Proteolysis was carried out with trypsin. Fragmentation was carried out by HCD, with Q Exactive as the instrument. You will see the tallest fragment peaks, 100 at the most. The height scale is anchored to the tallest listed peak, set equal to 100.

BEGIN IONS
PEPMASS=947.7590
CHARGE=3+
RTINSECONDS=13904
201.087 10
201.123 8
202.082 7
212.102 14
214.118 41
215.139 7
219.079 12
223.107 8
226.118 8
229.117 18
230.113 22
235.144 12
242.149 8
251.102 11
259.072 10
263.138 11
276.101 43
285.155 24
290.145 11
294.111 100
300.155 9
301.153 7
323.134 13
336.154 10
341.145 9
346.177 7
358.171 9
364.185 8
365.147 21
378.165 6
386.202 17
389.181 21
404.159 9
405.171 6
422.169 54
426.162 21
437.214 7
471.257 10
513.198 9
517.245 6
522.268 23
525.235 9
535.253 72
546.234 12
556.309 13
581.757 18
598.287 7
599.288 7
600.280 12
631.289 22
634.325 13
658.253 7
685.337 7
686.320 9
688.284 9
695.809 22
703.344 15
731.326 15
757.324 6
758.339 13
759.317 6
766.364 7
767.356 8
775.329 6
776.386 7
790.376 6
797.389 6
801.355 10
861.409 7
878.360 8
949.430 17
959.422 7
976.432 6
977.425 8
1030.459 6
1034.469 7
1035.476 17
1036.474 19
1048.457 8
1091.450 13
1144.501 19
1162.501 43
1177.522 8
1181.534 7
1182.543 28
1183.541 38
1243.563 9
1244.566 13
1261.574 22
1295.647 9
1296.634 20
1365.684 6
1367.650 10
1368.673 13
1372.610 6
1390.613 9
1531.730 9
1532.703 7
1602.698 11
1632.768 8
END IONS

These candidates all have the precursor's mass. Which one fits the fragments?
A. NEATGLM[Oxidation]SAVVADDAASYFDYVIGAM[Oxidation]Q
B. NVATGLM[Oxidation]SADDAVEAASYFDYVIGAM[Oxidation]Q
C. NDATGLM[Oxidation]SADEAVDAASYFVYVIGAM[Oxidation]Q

B - NVATGLM[Oxidation]SADDAVEAASYFDYVIGAM[Oxidation]Q.

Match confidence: 99%
Ions assigned: 294.11 -> y2 +M[Oxidation]Q; 365.15 -> y3 +A; 422.17 -> y4 +G; 535.25 -> y5 +I; 634.33 -> y6 +V; 797.39 -> y7 +Y; 214.12 -> b2 +NV; 285.16 -> b3 +A; 386.20 -> b4 +T; 556.31 -> b6 +GL; 703.34 -> b7 +M[Oxidation]; 790.38 -> b8 +S; 861.41 -> b9 +A; 976.43 -> b10 +D; 1091.45 -> b11 +D; 1162.50 -> b12 +A; 1261.57 -> b13 +V; 1390.61 -> b14 +E; 1532.70 -> b16 +AA; 230.11 -> y2-CH4SO; 276.10 -> y2-H2O; 358.17 -> y4-CH4SO; 404.16 -> y4-H2O; 471.26 -> y5-CH4SO; 685.34 -> b7-H2O; 686.32 -> b7-NH3; 959.42 -> b10-NH3; 1144.50 -> b12-H2O; 1243.56 -> b13-H2O; 1372.61 -> b14-H2O; 1602.70 -> b17-NH3; 242.15 -> internal-IGA; 300.16 -> internal-AVE; 378.17 -> internal-DYV; 389.18 -> internal-IGAM[Oxidation]; 426.16 -> internal-YFD; 513.20 -> internal-SYFD; 525.24 -> internal-FDYV; 1244.57 -> b13-H2O isotope
Likely interfering peptide: YVTYAIFSGDASVLDDR, charge 2, m/z 946.46; its peaks: 263.14 -> b2; 290.15 -> y2; 364.19 -> b3; 405.17 -> y3; 598.29 -> b5; 1034.47 -> y10; 1181.53 -> y11